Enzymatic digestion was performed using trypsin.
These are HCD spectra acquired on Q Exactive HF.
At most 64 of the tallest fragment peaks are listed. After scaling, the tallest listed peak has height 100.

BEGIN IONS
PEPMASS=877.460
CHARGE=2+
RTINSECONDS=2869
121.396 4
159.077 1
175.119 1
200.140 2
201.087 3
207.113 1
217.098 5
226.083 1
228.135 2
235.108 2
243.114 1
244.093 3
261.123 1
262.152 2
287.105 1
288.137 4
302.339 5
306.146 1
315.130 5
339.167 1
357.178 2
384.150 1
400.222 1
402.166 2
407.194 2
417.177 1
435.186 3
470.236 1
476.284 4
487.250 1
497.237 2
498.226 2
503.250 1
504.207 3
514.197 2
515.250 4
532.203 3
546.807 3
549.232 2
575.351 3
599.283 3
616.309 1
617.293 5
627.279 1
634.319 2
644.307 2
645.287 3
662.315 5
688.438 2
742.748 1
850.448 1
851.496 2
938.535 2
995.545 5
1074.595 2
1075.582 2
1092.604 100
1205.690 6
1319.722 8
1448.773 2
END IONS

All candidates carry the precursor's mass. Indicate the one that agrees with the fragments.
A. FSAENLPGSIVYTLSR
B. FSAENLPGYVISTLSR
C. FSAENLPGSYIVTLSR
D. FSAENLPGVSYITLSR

Choice C, FSAENLPGSYIVTLSR. The counts of b and y ions that match are 16 for A, 15 for B, 18 for C and 15 for D.

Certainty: very high
Annotation:
159.077,internal SA
175.119,y1
200.140,internal NL-CO
201.087,internal AE
207.113,a2
217.098,b2-H2O
226.083,internal EN-H2O
228.135,internal NL
235.108,b2
244.093,internal EN
262.152,y2
288.137,b3-H2O
306.146,b3
315.130,internal AEN
339.167,internal ENL-H2O
357.178,internal ENL
402.166,internal SAEN
407.194,a4
417.177,b4-H2O
435.186,b4
476.284,y4
532.203,b5-NH3
546.807,y10++
549.232,b5
575.351,y5
634.319,a6
644.307,b6-H2O
645.287,b6-NH3
662.315,b6
688.438,y6
851.496,y7
938.535,y8
995.545,y9
1074.595,y10-H2O
1075.582,y10-NH3
1092.604,y10
1205.690,y11
1319.722,y12
1448.773,y13